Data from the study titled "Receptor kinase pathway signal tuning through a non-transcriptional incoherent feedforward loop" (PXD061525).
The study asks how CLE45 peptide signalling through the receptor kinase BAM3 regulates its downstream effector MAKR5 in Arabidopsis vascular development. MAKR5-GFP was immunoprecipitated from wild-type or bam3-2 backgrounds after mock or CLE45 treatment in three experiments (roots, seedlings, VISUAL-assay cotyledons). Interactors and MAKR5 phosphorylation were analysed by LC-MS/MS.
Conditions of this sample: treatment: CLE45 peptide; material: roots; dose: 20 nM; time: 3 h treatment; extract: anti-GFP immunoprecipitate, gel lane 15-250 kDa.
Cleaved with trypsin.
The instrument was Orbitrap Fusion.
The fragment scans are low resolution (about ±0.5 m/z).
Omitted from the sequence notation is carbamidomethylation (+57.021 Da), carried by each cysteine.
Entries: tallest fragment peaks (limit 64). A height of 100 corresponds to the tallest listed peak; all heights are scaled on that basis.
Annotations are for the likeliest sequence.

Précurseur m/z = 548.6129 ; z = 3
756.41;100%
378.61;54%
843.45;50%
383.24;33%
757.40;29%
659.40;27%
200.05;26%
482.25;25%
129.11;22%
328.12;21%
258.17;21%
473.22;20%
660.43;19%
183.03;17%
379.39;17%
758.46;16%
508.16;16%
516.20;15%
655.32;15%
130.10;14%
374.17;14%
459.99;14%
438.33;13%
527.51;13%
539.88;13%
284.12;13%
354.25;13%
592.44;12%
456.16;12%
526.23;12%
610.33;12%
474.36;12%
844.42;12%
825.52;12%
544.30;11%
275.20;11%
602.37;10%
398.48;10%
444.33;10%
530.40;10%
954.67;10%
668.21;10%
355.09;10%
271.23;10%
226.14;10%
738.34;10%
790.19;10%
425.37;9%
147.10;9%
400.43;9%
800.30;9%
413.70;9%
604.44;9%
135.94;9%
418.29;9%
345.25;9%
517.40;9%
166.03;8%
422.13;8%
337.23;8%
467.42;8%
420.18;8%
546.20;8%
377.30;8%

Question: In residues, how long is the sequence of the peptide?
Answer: It has 16 residues.

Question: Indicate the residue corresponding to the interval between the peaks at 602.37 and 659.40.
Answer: The distance between the peaks is 57.03, which fits the residue mass of glycine (G), 57.02.

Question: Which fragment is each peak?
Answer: 129.11 -> y1-H2O, 147.10 -> y1, 183.03 -> b2-NH3, 200.05 -> b2, 258.17 -> y2-NH3, 275.20 -> y2, 374.17 -> y3, 378.61 -> y7++, 422.13 -> y8++, 473.22 -> y4, 526.23 -> b6-H2O, 544.30 -> b6, 602.37 -> y5, 655.32 -> b7-H2O, 659.40 -> y6, 738.34 -> y7-H2O, 756.41 -> y7, 757.40 -> y7 isotope, 843.45 -> y8, 844.42 -> y8 isotope

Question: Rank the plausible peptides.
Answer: AQATATEQSPGEVVQK
P(correct): 99%
Runners-up: none in contention